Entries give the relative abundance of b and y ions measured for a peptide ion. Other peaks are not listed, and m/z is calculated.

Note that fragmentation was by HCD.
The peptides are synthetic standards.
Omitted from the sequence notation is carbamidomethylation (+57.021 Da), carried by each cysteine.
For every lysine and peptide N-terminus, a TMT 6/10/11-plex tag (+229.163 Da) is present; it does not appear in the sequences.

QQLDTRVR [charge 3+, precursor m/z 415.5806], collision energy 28
175.119/900 (y1)
215.648/100 (y3 2+)
266.172/10000 (y4 2+)
274.187/300 (y2)
358.229/600 (b1)
486.287/1000 (b2)
531.336/200 (y4)
535.811/100 (b7 2+)
599.371/200 (b3)
714.398/3601 (b4)

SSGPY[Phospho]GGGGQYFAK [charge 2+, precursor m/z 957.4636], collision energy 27
317.202/7100 (b1)
376.276/10000 (y1)
404.234/9800 (b2)
447.313/5400 (y2)
461.256/7598 (b3)
594.381/4299 (y3)
727.339/1000 (y11 2+)
755.850/1100 (y12 2+)
757.445/3000 (y4)
801.338/1400 (b5)
915.381/1400 (b7)
972.403/1000 (b8)
999.546/1300 (y7)
1029.424/700 (b9)
1056.568/1300 (y8)
1113.589/1400 (y9)
1157.483/1801 (b10)
1320.546/900 (b11)
1453.672/3201 (y11)
1467.614/1400 (b12)
1510.693/2600 (y12)
1538.651/2100 (b13)
1597.725/1000 (y13)

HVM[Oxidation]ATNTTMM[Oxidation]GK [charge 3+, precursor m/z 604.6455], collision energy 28
290.670/2900 (y3 2+)
307.170/1300 (b3 2+)
342.689/1500 (b4 2+)
356.190/3899 (y4 2+)
367.229/700 (b1)
376.276/1400 (y1)
393.212/1400 (b5 2+)
406.714/1200 (y5 2+)
433.297/9702 (y2)
450.234/3000 (b6 2+)
457.238/600 (y6 2+)
466.298/1000 (b2)
500.758/3899 (b7 2+)
551.282/1200 (b8 2+)
580.333/10000 (y3)
613.333/1100 (b3)
684.370/1100 (b4)
711.373/6499 (y4)
785.418/2000 (b5)
812.421/2300 (y5)
899.461/1600 (b6)
913.468/900 (y6)
1000.508/800 (b7)
1027.511/400 (y7)
1101.556/700 (b8)
1232.596/300 (b9)

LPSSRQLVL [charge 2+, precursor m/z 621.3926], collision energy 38
132.102/200 (y1)
231.170/1300 (y2)
343.254/10000 (b1)
344.254/1000 (y3)
385.740/2700 (b5 2+)
440.307/100 (b2)
449.769/1100 (b6 2+)
450.269/600 (y8 2+)
506.311/1899 (b7 2+)
527.339/700 (b3)
555.845/2500 (b8 2+)
614.371/600 (b4)
628.414/100 (y5)
715.446/100 (y6)
770.472/200 (b5)
802.478/200 (y7)
899.531/7002 (y8)

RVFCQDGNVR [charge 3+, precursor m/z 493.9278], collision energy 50
175.119/10000 (y1)
193.639/3101 (b1 2+)
243.174/300 (b2 2+)
274.187/1300 (y2)
316.708/700 (b3 2+)
386.271/1700 (b1)
388.230/400 (y3)
396.723/400 (b4 2+)
445.252/5601 (y4)
460.752/600 (b5 2+)
485.340/200 (b2)
518.266/2100 (b6 2+)
546.777/400 (b7 2+)
560.279/1200 (y5)
632.408/700 (b3)
688.337/500 (y6)
792.439/300 (b4)
848.368/400 (y7)
995.436/400 (y8)
1035.524/400 (b6)
1094.505/200 (y9)

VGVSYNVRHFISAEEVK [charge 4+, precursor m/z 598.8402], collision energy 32
329.239/900 (b1)
376.276/10000 (y1)
386.260/600 (b2)
414.570/800 (b9 3+)
463.593/500 (b10 3+)
475.344/3799 (y2)
485.328/500 (b3)
530.298/700 (b12 3+)
552.822/2400 (b8 2+)
553.977/500 (b13 3+)
572.361/800 (b4)
596.991/400 (b14 3+)
604.387/2900 (y3)
621.351/7002 (b9 2+)
694.885/4600 (b10 2+)
733.429/1300 (y4)
751.427/1400 (b11 2+)
772.443/700 (y11 2+)
794.943/1200 (b12 2+)
804.466/700 (y5)
830.462/1700 (b13 2+)
849.467/1500 (b6)
891.498/1400 (y6)
894.983/1100 (b14 2+)
959.505/600 (b15 2+)

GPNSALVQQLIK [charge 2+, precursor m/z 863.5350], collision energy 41
287.192/3501 (b1)
376.276/9102 (y1)
384.244/300 (b2)
489.360/3899 (y2)
498.287/2200 (b3)
585.319/4299 (b4)
602.444/2600 (y3)
656.357/9102 (b5)
730.502/1700 (y4)
769.441/10000 (b6)
858.561/2000 (y5)
868.509/5400 (b7)
957.629/1300 (y6)
996.568/3201 (b8)
1070.714/700 (y7)
1124.626/2600 (b9)
1141.751/300 (y8)
1228.783/300 (y9)
1237.710/1100 (b10)
1350.794/500 (b11)
1439.878/200 (y11)

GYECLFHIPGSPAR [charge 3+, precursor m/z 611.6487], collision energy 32
175.119/500 (y1)
292.661/200 (y6 2+)
343.209/100 (y3)
417.733/200 (y8 2+)
450.255/100 (b2)
487.262/300 (y5)
568.773/3701 (b7 2+)
579.298/400 (b3)
584.315/10000 (y6)
625.315/700 (b8 2+)
697.399/1400 (y7)
739.328/1000 (b4)
834.458/700 (y8)
852.412/1899 (b5)
981.526/200 (y9)
999.481/3601 (b6)
1136.540/200 (b7)

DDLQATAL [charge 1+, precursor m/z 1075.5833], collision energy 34
345.197/1801 (b1)
460.224/10000 (b2)
573.308/4500 (b3)
701.367/9102 (b4)
772.404/5298 (b5)
873.452/3501 (b6)
944.489/1700 (b7)

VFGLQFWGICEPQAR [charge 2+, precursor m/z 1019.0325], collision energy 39
175.119/2600 (y1)
246.156/700 (y2)
329.239/8799 (b1)
374.215/200 (y3)
437.216/800 (y7 2+)
471.267/10000 (y4)
476.307/3401 (b2)
533.328/5000 (b3)
600.310/800 (y5)
646.413/3301 (b4)
760.341/1300 (y6)
774.471/4399 (b5)
873.425/400 (y7)
921.540/2500 (b6)
930.446/2400 (y8)
1107.619/700 (b7)
1116.526/1899 (y9)
1164.640/1100 (b8)
1263.594/1400 (y10)
1277.724/400 (b9)
1391.652/800 (y11)
1437.755/200 (b10)
1504.737/400 (y12)
1561.758/700 (y13)
1566.798/200 (b11)
1708.826/600 (y14)